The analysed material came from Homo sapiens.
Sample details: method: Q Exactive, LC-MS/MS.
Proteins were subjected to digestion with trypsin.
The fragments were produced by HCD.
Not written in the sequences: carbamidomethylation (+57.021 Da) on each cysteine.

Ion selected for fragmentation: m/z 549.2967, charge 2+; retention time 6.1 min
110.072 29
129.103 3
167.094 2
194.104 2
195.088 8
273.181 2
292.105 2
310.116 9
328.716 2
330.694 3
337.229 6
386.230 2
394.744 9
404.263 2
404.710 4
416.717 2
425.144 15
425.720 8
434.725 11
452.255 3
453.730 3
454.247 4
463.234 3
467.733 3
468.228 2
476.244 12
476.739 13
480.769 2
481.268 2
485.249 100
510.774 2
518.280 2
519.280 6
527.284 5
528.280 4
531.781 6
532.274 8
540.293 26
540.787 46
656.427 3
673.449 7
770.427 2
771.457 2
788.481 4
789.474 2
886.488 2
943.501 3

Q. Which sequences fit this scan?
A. HGDDLRRTK
Estimated confidence: 99%

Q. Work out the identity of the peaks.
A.
| m/z | ion |
|---|---|
| 404.263 | y3 |
| 673.449 | y5 |
| 337.229 | y5++ |
| 788.481 | y6 |
| 394.744 | y6++ |
| 452.255 | y7++ |
| 480.769 | y8++ |
| 195.088 | b2 |
| 310.116 | b3 |
| 425.144 | b4 |
| 425.720 | b7++ |
| 476.244 | b8++ |
| 129.103 | y1-H2O |
| 656.427 | y5-NH3 |
| 328.716 | y5-NH3++ |
| 771.457 | y6-NH3 |
| 386.230 | y6-NH3++ |
| 943.501 | y8-NH3 |
| 292.105 | b3-H2O |
| 416.717 | b7-H2O++ |
| 467.733 | b8-NH3++ |
| 167.094 | a2 |
| 540.293 | parent-H2O++ |
| 540.787 | parent-NH3++ |
| 110.072 | immonium H |
| 481.268 | y8++ 13C |